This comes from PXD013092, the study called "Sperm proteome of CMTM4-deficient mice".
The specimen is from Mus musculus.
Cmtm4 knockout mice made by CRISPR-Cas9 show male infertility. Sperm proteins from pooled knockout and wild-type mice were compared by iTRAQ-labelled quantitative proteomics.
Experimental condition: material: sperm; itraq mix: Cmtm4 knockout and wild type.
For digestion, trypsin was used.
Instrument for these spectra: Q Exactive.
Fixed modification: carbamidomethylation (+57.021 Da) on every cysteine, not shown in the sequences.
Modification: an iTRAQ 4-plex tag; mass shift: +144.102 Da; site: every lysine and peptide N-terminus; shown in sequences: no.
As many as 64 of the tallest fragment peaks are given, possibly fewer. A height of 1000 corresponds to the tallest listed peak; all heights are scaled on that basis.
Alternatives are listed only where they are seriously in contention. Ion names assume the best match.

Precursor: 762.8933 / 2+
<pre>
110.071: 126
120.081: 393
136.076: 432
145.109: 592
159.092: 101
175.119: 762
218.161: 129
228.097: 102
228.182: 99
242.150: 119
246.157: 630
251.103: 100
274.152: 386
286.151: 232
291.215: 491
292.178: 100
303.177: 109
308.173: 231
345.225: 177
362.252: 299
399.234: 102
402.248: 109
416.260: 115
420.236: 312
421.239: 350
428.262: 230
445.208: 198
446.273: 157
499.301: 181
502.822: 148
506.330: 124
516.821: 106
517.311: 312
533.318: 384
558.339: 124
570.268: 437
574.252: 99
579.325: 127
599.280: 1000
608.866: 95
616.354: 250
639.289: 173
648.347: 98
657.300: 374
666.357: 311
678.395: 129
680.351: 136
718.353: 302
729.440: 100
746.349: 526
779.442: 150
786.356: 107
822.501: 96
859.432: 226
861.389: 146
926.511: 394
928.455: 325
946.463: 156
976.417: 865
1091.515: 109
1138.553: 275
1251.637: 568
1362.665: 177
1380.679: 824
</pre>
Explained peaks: 599.28 -> b4, 175.12 -> y1, 246.16 -> a1, 145.11 -> tag ion, 1251.64 -> y10, 746.35 -> b5, 136.08 -> Y immonium, 926.51 -> y7, 120.08 -> F immonium, 274.15 -> b1, 928.46 -> b7-H2O, 666.36 -> y5, 718.35 -> a5, 1138.55 -> y9, 286.15 -> y2-NH3, 859.43 -> b6, 946.46 -> b7, 779.44 -> y6, 579.33 -> y4, 242.15 -> internal LQ, 416.26 -> y3, 1091.52 -> b8-H2O, 303.18 -> y2, 399.23 -> y3-NH3, 251.10 -> internal SY, 648.35 -> y5-H2O
Leading candidate: ELN(-17.03)DFISYLQR
How sure: 70%
Other candidates: other, probability 30%
Neutral mass: 1523.772 Da